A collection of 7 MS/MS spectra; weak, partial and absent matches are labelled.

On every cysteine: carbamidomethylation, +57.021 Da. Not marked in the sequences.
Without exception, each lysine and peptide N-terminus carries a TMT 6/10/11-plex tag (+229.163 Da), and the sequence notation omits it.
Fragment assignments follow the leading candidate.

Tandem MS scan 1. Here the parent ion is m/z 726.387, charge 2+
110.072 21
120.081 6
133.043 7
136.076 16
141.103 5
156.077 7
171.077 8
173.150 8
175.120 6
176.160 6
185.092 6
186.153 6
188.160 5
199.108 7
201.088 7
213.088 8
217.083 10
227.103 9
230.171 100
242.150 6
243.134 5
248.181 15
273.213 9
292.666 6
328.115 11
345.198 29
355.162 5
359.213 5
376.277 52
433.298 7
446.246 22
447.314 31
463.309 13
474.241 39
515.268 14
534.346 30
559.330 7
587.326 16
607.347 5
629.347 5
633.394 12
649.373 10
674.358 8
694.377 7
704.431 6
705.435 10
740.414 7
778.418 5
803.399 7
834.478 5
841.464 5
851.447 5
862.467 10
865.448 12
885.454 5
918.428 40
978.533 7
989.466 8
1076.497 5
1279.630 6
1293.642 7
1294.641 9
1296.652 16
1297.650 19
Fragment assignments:
m/z 376.277: y1
m/z 463.309: y2
m/z 534.346: y3
m/z 649.373: y4
m/z 778.418: y5
m/z 865.448: y6
m/z 978.533: y7
m/z 345.198: b1
m/z 474.241: b2
m/z 587.326: b3
m/z 674.358: b4
m/z 803.399: b5
m/z 918.428: b6
m/z 989.466: b7
m/z 1076.497: b8
m/z 446.246: a2
m/z 559.330: a3
m/z 230.171: cleaved tag
Possible sequences: {"DQ[Deamidated]LSEDASK": 0.99}
Modified residues: deamidation on Q2 | Explained intensity: 50% | Observed mass: 1450.759 Da

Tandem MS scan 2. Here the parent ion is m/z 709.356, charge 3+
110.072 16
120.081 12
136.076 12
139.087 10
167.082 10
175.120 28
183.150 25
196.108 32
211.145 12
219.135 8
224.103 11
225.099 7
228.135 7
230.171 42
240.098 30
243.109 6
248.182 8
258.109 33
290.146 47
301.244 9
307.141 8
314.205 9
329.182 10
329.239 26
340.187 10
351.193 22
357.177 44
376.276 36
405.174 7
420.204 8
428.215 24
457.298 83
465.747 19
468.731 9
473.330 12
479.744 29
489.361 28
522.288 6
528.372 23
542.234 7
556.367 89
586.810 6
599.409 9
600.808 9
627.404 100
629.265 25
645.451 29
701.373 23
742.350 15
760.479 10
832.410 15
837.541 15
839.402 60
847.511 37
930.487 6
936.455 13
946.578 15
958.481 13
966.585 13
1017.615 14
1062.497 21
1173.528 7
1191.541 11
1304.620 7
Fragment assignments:
m/z 175.120: y1
m/z 290.146: y2
m/z 405.174: y3
m/z 542.234: y4
m/z 629.265: y5
m/z 742.350: y6
m/z 839.402: y7
m/z 420.204: y7++
m/z 936.455: y8
m/z 468.731: y8++
m/z 329.239: b1
m/z 457.298: b2
m/z 556.367: b3
m/z 627.404: b4
m/z 837.541: b6
m/z 966.585: b7
m/z 1062.497: y10-H3PO4
m/z 1191.541: y11-H3PO4
m/z 1304.620: y12-H3PO4
m/z 301.244: a1
m/z 528.372: a3
m/z 599.409: a4
m/z 183.150: internal PL-CO
m/z 211.145: internal PL
m/z 225.099: internal SH
m/z 228.135: internal QV
m/z 340.187: internal PLQ[Deamidated]
m/z 110.072: immonium H
m/z 230.171: cleaved tag
Possible sequences: {"VQVAPLQ[Deamidated]GS[Phospho]PPLSHDDR": 0.99}
Modified residues: deamidation on Q7 and phosphorylation on S9 | Explained intensity: 55% | Observed mass: 2125.046 Da

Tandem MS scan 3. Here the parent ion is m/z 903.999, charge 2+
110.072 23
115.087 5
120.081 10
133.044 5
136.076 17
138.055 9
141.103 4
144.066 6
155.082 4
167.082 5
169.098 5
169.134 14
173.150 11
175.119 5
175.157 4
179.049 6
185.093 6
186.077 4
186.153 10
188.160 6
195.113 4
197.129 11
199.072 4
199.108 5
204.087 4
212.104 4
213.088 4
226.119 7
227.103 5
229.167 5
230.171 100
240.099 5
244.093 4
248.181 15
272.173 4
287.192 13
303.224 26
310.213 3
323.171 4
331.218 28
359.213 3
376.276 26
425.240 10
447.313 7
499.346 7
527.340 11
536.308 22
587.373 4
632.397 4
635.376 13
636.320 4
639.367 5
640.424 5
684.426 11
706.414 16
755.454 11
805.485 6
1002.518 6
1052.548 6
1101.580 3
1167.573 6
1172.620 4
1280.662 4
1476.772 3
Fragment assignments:
m/z 376.276: y1
m/z 536.308: y2
m/z 635.376: y3
m/z 706.414: y4
m/z 805.485: y5
m/z 1052.548: y7
m/z 1167.573: y8
m/z 1280.662: y9
m/z 1476.772: y11
m/z 331.218: b1
m/z 527.340: b3
m/z 640.424: b4
m/z 755.454: b5
m/z 1002.518: b7
m/z 1101.580: b8
m/z 1172.620: b9
m/z 303.224: a1
m/z 499.346: a3
m/z 310.213: internal PVL
m/z 425.240: internal PVLN[Deamidated]
m/z 133.044: immonium C(cam)
m/z 230.171: cleaved tag
Possible sequences: {"TPVLN[Deamidated]CSVAVCK": 0.99}
Modified residues: deamidation on N5 | Explained intensity: 53% | Observed mass: 1805.983 Da

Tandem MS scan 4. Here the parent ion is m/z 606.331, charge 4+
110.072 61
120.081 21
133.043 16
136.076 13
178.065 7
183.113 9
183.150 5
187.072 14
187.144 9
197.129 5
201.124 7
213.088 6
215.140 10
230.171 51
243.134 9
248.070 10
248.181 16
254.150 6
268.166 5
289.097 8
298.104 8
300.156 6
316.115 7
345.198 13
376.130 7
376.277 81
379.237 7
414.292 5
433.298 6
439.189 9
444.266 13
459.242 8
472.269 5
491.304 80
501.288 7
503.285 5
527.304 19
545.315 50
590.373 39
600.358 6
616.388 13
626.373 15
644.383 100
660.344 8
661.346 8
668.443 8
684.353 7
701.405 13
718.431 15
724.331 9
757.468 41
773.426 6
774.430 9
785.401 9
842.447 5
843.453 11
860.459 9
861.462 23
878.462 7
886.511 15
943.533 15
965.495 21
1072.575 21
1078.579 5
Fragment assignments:
m/z 376.277: y1
m/z 491.304: y2
m/z 590.373: y3
m/z 718.431: y4
m/z 878.462: y5
m/z 965.495: y6
m/z 1078.579: y7
m/z 345.198: b1
m/z 444.266: b2
m/z 545.315: b3
m/z 644.383: b4
m/z 757.468: b5
m/z 886.511: b6
m/z 943.533: b7
m/z 1072.575: b8
m/z 701.405: y4-NH3
m/z 527.304: b3-H2O
m/z 626.373: b4-H2O
m/z 616.388: a4
m/z 183.113: internal VT-H2O
m/z 187.072: internal EG
m/z 187.144: internal TI-CO
m/z 197.129: internal TI-H2O
m/z 201.124: internal VT
m/z 215.140: internal TI
m/z 243.134: internal IE
m/z 248.070: internal SC
m/z 289.097: internal CQ
m/z 298.104: internal EGE-H2O
m/z 300.156: internal IEG
m/z 316.115: internal EGE
m/z 376.130: internal SCQ
m/z 133.043: immonium C(cam)
m/z 230.171: cleaved tag
Possible sequences: {"DVTVIEGEVATISCQVN[Deamidated]K at M+1": 0.99}
Modified residues: deamidation on N17 | Explained intensity: 71% | Observed mass: 2421.295 Da (M+1 peak)

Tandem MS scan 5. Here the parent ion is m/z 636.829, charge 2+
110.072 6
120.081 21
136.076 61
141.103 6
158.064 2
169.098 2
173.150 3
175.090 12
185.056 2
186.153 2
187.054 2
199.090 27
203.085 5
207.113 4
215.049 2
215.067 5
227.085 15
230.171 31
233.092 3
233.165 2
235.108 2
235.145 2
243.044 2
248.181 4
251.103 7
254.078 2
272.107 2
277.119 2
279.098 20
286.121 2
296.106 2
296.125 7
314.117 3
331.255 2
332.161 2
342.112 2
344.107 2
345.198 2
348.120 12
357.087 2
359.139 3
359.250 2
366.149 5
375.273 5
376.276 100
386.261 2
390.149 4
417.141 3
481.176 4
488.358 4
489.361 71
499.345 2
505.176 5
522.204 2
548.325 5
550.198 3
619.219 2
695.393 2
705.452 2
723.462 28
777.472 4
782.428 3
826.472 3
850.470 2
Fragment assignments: none made
Possible sequences: not identified
Observed mass: 1271.643 Da

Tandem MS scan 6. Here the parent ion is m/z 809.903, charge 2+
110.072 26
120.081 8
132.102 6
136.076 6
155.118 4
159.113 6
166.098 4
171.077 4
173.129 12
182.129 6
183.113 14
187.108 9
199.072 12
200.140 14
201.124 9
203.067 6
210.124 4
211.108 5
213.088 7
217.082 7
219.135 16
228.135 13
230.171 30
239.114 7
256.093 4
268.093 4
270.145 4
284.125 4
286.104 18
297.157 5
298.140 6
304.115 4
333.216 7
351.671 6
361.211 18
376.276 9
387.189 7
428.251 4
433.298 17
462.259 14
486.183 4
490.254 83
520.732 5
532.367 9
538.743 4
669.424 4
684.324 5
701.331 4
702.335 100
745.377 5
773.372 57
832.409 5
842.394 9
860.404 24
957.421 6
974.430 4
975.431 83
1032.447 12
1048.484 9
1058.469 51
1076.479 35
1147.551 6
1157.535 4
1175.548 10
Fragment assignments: none made
Possible sequences: no confident match
Observed mass: 1617.791 Da

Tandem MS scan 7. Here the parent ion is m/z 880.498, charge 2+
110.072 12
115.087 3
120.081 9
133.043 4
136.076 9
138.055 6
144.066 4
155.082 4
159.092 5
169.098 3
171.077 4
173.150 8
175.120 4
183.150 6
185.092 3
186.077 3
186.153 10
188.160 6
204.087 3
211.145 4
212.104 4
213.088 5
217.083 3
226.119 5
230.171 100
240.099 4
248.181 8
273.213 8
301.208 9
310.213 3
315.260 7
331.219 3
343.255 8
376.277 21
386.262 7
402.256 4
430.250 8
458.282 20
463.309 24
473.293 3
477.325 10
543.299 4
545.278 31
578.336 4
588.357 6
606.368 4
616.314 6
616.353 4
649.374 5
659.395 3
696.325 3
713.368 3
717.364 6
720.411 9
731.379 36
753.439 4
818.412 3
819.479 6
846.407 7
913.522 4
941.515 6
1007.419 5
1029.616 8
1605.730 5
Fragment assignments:
m/z 376.277: y1
m/z 463.309: y2
m/z 578.336: y3
m/z 649.374: y4
m/z 720.411: y5
m/z 819.479: y6
m/z 1029.616: y8
m/z 343.255: b1
m/z 458.282: b2
m/z 616.353: b4
m/z 731.379: b5
m/z 941.515: b7
m/z 713.368: b5-H2O
m/z 315.260: a1
m/z 588.357: a4
m/z 913.522: a7
m/z 310.213: internal PIV
m/z 230.171: cleaved tag
Possible sequences: {"LN[Deamidated]GTDPIVAADSK": 0.99}
Modified residues: deamidation on N2 | Explained intensity: 50% | Observed mass: 1758.981 Da

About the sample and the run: The sample comes from Mus musculus.